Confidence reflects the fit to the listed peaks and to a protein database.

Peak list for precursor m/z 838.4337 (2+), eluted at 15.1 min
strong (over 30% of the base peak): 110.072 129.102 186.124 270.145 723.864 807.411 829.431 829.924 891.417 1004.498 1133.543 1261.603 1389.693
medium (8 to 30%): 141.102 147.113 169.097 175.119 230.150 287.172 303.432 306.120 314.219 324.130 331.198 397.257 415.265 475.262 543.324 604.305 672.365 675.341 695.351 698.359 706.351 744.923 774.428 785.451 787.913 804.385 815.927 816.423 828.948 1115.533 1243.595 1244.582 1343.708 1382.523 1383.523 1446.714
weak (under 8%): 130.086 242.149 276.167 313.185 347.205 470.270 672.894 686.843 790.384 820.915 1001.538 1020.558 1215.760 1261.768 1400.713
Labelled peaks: 175.119: y1, 276.167: y2, 347.205: y3, 475.262: y4, 604.305: y5, 675.341: y6, 804.385: y7, 891.417: y8, 1004.498: y9, 1133.543: y10, 1261.603: y11, 1446.714: y12, 723.864: y12++, 787.913: y13++, 230.150: b2, 415.265: b3, 543.324: b4, 672.365: b5, 785.451: b6, 1400.713: b12, 1115.533: y10-H2O, 1243.595: y11-H2O, 1244.582: y11-NH3, 397.257: b3-H2O, 829.431: prec-H2O++, 829.924: prec-NH3++, 314.219: internal KK(+57.02)
Best hit: TKK(+57.02)QELSEAEQATR, 0.40; or TK(+57.02)KQELSEAEQATR, 0.30

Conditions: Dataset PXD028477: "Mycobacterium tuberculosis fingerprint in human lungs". The study covers Homo sapiens and Mycobacterium tuberculosis H37Rv. Recorded for this sample: material: exhaled breath condensate; extract: total protein, trypsin digest. Digestion of the proteins employed trypsin. Instrument of acquisition: Q Exactive HF-X.